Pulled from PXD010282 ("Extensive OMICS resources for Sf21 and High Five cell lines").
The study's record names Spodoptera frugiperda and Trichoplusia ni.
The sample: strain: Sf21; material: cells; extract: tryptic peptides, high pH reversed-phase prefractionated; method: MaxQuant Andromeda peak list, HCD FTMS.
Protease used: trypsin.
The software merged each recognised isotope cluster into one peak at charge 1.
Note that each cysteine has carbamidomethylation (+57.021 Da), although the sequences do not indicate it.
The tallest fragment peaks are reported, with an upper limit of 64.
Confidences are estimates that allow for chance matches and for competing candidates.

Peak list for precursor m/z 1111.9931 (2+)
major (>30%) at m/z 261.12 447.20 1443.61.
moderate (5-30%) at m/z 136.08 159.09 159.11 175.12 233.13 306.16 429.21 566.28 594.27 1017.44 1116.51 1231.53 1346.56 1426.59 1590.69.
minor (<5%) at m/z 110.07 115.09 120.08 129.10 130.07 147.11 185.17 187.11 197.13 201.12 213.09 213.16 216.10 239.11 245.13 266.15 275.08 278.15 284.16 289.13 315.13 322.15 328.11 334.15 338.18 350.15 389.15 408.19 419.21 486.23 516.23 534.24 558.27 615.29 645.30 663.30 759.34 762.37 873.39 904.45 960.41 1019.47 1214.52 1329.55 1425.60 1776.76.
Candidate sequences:
- SVPYWFPN(+0.98)DVGSNNSGYYR 0.99
Precursor error: +0.5 ppm
Matched intensity: 85%
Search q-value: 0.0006
Protein: Ubiquitin carboxyl-terminal hydrolase (LOC118265897, A0A2H1WNJ8)
Protein's organism: Spodoptera frugiperda
Residues the ladder does not order: S1-V2, G16-Y17
Identified fragments: F immonium 120.08; Y immonium 136.08; W immonium 159.09; a2 159.11; y1 175.12; b2 187.11; int(VP) 197.13; int(PN(+0.98)) 213.09; int(PY-CO) 233.13; int(FP) 245.13; int(PY) 261.12; b3-H2O 266.15; b3 284.16; int(YW-CO) 322.15; int(PN(+0.98)D) 328.11; y2 338.18; int(YW) 350.15; b4-H2O 429.21; int(PYW) 447.20; y4 558.27; int(PYWF) 594.27; b5-H2O 615.29; y5 645.30; y6 759.34; b6-H2O 762.37; y7 873.39; y8 960.41; y9 1017.44; y10 1116.51; y11-NH3 1214.52; y11 1231.53; y12 1346.56; y13-H2O 1425.60; y13-NH3 1426.59; y13 1443.61; y14 1590.69; y15 1776.76